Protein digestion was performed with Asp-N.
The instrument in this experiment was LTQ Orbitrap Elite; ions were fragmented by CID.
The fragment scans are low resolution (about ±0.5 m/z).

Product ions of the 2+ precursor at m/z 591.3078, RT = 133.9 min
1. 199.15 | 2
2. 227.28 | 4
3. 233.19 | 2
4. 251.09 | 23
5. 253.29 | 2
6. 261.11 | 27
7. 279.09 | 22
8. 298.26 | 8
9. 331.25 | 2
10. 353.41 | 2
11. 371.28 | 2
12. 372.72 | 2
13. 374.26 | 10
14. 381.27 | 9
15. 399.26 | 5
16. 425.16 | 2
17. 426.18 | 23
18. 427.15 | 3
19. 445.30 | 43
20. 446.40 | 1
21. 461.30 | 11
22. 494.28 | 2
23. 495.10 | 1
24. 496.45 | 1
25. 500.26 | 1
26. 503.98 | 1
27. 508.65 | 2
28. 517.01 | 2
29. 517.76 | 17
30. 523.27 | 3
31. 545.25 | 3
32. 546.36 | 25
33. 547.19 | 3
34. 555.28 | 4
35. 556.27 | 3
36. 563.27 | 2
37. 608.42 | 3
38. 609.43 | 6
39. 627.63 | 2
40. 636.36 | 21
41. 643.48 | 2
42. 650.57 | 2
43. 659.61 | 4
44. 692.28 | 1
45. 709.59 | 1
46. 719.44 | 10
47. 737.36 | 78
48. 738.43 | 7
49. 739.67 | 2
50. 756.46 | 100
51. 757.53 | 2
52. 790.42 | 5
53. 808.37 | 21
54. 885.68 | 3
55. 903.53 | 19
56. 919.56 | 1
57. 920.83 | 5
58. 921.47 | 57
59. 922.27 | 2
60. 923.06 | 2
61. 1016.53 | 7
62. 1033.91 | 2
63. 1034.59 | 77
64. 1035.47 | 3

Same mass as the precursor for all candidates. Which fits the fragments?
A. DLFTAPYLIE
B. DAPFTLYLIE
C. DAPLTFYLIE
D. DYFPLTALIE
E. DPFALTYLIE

D, which is DYFPLTALIE.

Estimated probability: 99%
Fragment matches: a2 251.09, y2 or b2-H2O 261.11, b2 279.09, y3 374.26, b3 426.18, b3 iso1 427.15, y4 445.30, y4 iso1 446.40, b4 523.27, y5 546.36, y5 iso1 547.19, a5 608.42, b5 636.36, b6-H2O 719.44, b6 737.36, y7 756.46, y7 iso1 757.53, b7-H2O 790.42, b7 808.37, y8 903.53, b8 921.47, b8 iso1 922.27, b9-H2O 1016.53, b9 1034.59, b9 iso1 1035.47